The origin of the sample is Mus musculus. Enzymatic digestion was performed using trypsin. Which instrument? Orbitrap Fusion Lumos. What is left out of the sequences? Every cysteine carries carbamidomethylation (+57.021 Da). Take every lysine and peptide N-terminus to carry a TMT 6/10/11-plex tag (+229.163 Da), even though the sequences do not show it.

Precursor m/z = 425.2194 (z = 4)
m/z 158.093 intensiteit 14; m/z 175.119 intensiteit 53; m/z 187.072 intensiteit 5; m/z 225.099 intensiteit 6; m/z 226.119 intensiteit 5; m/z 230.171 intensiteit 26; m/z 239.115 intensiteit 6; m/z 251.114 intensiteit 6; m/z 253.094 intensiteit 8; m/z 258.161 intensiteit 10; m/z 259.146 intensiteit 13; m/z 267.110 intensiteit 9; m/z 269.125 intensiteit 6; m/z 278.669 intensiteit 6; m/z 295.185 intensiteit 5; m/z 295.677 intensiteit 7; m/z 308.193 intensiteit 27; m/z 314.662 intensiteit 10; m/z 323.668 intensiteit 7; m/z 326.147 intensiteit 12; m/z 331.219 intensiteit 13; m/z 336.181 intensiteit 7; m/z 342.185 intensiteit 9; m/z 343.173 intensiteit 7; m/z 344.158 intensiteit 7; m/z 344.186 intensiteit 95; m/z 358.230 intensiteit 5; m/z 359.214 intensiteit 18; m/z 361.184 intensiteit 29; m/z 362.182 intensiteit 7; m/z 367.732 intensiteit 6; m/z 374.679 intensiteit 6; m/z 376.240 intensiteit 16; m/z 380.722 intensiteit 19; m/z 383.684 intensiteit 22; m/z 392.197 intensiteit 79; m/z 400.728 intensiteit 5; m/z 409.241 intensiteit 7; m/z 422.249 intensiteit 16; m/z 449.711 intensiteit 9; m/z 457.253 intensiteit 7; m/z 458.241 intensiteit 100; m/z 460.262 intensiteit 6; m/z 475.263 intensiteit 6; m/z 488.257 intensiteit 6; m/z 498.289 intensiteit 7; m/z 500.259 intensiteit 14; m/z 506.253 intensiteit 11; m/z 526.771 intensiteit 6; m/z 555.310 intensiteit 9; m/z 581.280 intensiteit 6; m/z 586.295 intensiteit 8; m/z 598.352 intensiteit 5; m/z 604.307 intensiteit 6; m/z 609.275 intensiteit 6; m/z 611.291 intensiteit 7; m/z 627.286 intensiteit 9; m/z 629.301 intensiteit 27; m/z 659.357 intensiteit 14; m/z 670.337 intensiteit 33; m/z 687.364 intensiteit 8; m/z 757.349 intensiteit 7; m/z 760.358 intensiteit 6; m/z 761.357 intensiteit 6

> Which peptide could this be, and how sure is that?
ERGDIN[Deamidated]HERGER
Confidence: 99%

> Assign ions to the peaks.
175.12: y1, 361.18: y3, 259.15: y4++, 323.67: y5++, 392.20: y6++, 449.71: y7++, 506.25: y8++, 359.21: b1, 258.16: b2++, 687.36: b4, 344.19: b4++, 400.73: b5++, 458.24: b6++, 526.77: b7++, 158.09: y1-NH3, 343.17: y3-H2O, 344.16: y3-NH3, 500.26: y4-NH3, 629.30: y5-NH3, 314.66: y5-H2O++, 383.68: y6-NH3++, 498.29: b2-NH3, 555.31: b3-NH3, 331.22: a1, 187.07: GE internal, 225.10: N[Deamidated]H-CO internal, 239.12: HE-CO internal, 253.09: N[Deamidated]H internal, 267.11: HE internal, 230.17: whole tag